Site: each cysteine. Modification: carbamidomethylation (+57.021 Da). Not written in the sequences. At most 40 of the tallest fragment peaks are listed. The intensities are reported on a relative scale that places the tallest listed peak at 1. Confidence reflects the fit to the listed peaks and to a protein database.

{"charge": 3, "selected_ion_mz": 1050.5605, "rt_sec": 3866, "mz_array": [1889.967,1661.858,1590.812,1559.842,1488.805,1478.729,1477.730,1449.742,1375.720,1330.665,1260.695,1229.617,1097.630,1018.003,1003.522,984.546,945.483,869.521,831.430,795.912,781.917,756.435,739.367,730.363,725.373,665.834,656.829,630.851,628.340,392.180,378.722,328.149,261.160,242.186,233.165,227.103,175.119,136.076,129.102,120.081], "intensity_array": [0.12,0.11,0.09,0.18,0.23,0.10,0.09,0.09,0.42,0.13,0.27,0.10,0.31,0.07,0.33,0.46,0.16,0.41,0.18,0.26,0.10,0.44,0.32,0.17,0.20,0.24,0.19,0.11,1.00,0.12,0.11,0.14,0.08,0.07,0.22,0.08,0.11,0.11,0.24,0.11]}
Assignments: 175.12 is y1 +R; 628.34 is y5; 756.44 is y6 +K; 378.72 is y6^2+; 869.52 is y7 +I; 984.55 is y8 +D; 1097.63 is y9 +L; 1260.70 is y10 +Y; 630.85 is y10^2+; 1375.72 is y11 +D; 1488.81 is y12 +L; 1559.84 is y13 +A; 261.16 is b2 +FL; 1003.52 is b8; 1229.62 is b10 +PE; 1330.67 is b11 +T; 665.83 is b11^2+; 1477.73 is b12 +F; 739.37 is b12^2+; 1590.81 is b13 +L; 795.91 is b13^2+; 1661.86 is b14 +A; 831.43 is b14^2+; 1889.97 is b16 +LD; 945.48 is b16^2+; 656.83 is b11-18^2+; 730.36 is b12-18^2+; 1018.00 is b17-18^2+; 233.17 is a2; 1449.74 is a12; 227.10 is internal EP; 242.19 is internal LK; 328.15 is internal PET; 392.18 is internal LDY; 120.08 is imm. F; 136.08 is imm. Y; 1478.73 is b12 M+1
Match: FLKEERAEPETFLALDYLDIKPINER
Estimated confidence: 0.99
Formula: C144H225N35O44; Calculated monoisotopic mass: 3148.6445 Da; Precursor mass error: +4.8 ppm; Backbone bonds with an ion: 15 of 25; Protein match: Structural maintenance of chromosomes protein 1B (SMC1B, Q8NDV3); Location: 559-584; Observed mass: 3148.660 Da

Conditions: organism=Homo sapiens. The sample: clinical group: histologically normal; time: fetal; material: ovary; extract: basic reversed-phase peptide fractionation; method: basic reversed-phase fractionation, LTQ Orbitrap Elite; fraction: 14. Enzyme: trypsin. The fragments were produced by HCD.